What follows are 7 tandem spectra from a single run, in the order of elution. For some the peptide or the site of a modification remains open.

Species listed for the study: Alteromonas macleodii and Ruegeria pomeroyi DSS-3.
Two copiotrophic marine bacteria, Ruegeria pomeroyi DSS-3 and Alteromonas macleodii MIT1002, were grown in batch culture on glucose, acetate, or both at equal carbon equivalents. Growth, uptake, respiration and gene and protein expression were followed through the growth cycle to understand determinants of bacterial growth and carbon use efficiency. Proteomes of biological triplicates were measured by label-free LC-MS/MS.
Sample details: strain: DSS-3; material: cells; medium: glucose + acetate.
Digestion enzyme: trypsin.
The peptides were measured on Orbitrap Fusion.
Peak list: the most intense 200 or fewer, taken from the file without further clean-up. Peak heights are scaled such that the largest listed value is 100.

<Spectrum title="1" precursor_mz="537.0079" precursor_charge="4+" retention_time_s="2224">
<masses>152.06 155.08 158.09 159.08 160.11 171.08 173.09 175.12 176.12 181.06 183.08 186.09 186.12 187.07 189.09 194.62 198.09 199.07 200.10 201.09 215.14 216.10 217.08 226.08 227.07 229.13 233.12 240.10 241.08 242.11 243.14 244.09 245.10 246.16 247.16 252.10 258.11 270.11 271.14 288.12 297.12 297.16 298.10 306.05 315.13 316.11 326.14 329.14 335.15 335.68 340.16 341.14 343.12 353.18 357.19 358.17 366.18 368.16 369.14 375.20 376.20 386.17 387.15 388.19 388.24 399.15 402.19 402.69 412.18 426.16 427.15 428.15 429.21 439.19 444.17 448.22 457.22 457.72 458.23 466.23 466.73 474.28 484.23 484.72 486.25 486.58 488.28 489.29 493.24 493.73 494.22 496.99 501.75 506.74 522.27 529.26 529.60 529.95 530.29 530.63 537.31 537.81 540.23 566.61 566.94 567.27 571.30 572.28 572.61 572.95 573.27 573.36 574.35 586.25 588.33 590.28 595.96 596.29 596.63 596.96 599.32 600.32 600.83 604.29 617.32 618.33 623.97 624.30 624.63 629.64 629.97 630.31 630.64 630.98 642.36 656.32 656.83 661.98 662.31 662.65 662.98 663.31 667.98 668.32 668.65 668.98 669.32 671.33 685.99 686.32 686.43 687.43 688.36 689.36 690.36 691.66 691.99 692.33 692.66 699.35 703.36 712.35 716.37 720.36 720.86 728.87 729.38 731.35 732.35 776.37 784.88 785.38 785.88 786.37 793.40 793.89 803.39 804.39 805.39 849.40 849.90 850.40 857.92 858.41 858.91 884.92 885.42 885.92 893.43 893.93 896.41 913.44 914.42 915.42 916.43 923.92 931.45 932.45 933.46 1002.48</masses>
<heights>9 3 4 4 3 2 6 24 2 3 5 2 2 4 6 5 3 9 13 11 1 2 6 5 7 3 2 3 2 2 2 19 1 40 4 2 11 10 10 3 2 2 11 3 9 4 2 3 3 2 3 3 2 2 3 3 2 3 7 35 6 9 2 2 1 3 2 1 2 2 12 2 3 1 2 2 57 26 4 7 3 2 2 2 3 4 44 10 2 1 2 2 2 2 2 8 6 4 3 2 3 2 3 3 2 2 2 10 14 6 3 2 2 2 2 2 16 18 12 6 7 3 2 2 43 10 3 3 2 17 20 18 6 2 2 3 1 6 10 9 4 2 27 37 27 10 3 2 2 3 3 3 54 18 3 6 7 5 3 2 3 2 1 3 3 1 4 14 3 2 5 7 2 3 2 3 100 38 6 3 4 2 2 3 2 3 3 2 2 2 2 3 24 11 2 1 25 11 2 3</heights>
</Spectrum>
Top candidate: no confident match
Observed mass: 2144.002 Da
A peptide near this m/z would explain some peaks: AAQDAEIEAR/2 at m/z 537.26, with y1 175.12, y2 246.16, b3 271.14, y3 375.20, b4 386.17, y4 488.28, b6 586.25, y5 617.32, y6 688.36, y7 803.39, y8 931.45, y9 1002.48

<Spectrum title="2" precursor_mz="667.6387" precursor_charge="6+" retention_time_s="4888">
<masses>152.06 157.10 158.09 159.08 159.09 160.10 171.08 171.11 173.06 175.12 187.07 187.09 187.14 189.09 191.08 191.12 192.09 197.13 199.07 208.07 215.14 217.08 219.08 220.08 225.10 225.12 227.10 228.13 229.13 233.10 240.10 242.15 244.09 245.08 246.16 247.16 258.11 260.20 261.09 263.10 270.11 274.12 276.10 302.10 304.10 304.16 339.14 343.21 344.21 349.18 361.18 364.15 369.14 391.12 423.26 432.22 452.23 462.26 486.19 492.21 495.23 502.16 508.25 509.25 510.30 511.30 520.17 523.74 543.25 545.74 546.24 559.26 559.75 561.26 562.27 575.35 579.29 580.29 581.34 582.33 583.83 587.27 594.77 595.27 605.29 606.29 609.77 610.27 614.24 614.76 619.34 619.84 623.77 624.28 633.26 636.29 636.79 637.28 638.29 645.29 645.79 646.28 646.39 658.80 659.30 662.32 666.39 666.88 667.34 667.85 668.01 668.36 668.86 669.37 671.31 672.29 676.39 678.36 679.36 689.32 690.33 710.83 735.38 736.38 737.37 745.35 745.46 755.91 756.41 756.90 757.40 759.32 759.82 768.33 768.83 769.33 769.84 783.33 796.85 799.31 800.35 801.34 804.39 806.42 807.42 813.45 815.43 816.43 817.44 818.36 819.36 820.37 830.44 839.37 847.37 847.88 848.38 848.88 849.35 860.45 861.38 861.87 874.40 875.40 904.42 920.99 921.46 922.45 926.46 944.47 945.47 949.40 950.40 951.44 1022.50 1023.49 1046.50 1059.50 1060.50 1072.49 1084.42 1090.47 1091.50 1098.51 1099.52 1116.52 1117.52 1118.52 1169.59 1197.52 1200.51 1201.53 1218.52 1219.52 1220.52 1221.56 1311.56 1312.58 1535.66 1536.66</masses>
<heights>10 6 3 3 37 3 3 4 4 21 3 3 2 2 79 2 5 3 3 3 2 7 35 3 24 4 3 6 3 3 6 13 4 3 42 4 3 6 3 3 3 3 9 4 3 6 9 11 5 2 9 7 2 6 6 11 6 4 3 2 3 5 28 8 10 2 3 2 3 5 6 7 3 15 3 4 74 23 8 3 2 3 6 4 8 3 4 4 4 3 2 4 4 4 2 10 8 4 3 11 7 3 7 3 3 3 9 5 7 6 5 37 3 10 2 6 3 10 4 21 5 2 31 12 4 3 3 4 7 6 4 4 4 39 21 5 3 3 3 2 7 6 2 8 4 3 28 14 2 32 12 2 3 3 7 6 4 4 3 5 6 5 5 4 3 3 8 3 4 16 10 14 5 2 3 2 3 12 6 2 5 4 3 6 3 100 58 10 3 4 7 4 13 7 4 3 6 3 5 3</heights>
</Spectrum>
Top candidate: not identified
Observed mass: 3999.789 Da

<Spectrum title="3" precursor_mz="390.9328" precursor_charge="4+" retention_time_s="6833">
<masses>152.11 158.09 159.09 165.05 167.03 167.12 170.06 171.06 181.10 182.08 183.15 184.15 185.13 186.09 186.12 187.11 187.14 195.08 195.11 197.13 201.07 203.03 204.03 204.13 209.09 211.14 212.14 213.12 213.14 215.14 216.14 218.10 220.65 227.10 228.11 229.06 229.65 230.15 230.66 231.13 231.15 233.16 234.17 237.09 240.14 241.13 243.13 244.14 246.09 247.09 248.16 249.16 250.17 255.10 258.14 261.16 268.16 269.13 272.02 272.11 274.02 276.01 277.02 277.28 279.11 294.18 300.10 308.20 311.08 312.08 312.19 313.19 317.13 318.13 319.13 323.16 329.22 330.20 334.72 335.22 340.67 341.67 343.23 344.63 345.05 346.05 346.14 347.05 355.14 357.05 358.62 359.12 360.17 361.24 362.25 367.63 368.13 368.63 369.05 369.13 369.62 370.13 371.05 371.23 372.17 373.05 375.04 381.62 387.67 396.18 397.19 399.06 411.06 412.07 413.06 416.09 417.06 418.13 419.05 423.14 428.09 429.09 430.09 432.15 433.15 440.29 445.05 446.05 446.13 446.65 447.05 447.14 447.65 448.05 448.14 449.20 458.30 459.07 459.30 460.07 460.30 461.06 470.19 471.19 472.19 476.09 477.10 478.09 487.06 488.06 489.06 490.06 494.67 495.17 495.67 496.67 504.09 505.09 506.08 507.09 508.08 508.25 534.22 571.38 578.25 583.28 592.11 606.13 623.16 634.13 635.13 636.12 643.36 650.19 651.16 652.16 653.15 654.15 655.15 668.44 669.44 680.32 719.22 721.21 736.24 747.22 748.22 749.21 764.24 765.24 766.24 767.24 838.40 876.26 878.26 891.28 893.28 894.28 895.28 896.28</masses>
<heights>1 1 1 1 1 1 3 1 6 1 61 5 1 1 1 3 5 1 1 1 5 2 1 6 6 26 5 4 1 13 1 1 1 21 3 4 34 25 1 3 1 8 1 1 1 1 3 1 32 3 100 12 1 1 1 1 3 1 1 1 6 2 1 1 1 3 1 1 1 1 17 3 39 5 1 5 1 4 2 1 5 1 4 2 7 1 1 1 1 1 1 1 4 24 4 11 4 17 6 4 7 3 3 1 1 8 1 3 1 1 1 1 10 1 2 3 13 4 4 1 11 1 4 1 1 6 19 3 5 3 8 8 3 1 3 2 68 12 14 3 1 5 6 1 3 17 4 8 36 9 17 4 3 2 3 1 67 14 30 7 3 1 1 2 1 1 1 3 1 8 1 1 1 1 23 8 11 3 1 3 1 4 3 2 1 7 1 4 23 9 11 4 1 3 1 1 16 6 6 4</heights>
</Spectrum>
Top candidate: not identified
Observed mass: 1559.702 Da

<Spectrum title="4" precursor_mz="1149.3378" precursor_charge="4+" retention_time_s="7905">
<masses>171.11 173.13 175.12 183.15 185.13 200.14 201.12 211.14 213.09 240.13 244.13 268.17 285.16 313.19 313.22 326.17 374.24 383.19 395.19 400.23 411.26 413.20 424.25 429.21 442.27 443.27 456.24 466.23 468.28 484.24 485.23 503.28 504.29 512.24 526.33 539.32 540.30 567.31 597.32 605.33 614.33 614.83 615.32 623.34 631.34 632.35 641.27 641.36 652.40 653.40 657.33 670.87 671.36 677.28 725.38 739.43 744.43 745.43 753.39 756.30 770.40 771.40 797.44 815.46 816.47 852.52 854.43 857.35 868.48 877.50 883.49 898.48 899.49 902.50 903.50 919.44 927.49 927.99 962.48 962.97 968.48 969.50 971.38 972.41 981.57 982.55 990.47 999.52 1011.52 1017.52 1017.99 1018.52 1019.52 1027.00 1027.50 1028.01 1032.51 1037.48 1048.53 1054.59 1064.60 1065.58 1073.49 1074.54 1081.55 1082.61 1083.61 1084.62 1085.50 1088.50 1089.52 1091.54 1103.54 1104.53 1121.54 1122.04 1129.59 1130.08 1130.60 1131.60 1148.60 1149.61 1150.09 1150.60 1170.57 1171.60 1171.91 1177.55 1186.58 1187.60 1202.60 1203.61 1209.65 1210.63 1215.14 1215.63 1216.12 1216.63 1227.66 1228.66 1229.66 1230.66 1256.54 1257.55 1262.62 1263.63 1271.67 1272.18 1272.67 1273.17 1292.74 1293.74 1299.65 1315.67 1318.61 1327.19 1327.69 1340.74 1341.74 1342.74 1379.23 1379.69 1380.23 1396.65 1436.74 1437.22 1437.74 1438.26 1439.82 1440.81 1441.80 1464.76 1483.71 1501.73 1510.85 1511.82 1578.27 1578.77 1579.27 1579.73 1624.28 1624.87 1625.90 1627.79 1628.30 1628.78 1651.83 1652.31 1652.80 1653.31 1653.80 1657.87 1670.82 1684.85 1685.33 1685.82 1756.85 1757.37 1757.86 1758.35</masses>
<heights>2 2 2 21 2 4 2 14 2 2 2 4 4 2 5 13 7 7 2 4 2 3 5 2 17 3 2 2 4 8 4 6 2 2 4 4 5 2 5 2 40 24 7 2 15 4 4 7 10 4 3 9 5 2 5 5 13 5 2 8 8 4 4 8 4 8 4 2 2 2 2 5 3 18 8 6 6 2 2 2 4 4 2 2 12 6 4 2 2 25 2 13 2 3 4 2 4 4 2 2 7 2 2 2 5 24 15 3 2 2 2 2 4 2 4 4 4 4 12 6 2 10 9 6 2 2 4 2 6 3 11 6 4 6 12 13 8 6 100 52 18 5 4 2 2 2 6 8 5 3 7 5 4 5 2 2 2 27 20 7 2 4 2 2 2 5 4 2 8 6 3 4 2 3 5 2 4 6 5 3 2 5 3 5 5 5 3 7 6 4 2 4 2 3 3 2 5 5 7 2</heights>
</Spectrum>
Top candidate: unidentified
Observed mass: 4593.322 Da

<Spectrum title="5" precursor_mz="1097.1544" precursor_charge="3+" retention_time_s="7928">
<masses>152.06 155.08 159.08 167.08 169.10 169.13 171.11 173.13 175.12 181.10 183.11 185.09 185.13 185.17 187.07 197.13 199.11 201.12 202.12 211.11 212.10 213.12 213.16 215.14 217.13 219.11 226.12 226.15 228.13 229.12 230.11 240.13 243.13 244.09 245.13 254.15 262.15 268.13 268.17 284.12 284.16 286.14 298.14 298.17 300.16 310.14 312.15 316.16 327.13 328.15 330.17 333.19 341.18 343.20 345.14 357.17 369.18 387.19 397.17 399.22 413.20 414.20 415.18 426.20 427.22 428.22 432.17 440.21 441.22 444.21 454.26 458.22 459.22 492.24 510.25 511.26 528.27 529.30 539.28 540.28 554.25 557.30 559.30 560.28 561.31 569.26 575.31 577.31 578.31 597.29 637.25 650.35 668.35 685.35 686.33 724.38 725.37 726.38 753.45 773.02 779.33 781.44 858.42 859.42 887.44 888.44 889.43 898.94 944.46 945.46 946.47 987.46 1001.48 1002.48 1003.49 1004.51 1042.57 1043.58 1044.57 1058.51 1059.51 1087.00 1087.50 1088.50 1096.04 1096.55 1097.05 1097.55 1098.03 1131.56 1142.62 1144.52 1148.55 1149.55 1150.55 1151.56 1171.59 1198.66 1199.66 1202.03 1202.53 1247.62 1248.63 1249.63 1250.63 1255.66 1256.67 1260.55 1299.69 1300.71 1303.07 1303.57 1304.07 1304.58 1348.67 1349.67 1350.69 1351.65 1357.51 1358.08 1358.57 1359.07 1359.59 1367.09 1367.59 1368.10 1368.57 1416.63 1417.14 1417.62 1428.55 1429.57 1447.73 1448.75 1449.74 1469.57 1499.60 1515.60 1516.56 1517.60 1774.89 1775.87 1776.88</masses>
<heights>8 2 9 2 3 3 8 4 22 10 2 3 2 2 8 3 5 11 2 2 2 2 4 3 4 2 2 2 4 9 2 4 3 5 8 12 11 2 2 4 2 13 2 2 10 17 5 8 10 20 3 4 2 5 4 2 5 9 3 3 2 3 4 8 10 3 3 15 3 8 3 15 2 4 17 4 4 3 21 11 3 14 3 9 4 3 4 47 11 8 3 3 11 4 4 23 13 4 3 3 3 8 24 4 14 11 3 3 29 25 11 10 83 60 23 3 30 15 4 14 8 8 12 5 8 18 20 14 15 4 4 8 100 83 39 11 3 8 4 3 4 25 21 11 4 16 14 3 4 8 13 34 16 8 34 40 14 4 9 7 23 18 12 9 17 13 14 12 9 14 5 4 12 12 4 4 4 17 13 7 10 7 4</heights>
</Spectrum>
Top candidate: no reliable match
Observed mass: 3288.441 Da

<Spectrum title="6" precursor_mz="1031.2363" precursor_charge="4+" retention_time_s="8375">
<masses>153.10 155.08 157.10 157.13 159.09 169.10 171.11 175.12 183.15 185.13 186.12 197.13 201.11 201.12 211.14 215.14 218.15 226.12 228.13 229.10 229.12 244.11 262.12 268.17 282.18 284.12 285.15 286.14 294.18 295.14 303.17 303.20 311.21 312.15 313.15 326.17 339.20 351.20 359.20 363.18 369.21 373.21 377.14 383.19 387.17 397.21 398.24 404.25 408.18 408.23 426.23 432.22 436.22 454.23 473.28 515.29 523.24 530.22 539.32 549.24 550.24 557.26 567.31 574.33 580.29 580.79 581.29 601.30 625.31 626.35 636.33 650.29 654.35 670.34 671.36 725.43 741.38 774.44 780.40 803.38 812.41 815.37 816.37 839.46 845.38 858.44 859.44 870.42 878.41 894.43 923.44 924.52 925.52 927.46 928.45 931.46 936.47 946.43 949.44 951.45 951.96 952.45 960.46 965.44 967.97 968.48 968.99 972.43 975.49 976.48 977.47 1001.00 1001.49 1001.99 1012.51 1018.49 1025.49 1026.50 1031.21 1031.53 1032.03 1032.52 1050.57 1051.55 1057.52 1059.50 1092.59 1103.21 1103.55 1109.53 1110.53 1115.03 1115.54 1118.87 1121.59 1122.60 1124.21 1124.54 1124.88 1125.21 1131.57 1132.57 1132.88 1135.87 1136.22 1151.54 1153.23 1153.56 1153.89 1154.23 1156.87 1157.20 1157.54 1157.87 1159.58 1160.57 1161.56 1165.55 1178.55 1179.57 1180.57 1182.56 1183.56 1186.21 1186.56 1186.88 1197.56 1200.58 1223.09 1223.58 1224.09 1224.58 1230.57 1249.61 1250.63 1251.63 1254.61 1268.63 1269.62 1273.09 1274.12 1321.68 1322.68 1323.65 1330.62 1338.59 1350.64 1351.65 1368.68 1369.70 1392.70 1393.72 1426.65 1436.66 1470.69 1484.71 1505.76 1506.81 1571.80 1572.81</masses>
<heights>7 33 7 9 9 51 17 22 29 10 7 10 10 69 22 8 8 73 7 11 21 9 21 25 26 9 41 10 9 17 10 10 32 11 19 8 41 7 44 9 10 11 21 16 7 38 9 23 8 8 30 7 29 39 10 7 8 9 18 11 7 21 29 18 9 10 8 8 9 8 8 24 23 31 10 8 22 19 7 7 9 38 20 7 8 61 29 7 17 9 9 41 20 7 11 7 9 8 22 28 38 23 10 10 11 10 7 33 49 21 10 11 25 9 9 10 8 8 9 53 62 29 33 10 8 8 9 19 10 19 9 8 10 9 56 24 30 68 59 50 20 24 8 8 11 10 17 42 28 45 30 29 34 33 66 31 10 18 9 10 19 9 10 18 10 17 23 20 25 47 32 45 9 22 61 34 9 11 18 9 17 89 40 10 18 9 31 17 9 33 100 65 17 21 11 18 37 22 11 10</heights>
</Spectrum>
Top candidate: unknown
Observed mass: 4120.916 Da

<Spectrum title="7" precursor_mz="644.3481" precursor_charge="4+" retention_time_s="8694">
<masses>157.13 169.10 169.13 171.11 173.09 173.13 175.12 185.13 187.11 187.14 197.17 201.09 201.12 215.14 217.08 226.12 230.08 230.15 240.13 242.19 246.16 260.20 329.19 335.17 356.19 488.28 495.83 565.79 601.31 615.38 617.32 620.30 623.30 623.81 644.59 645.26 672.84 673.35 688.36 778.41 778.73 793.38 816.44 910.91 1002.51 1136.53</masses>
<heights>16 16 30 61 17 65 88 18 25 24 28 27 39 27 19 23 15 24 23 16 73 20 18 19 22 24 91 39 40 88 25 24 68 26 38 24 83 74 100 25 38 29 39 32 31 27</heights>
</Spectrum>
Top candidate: unknown
Observed mass: 2573.363 Da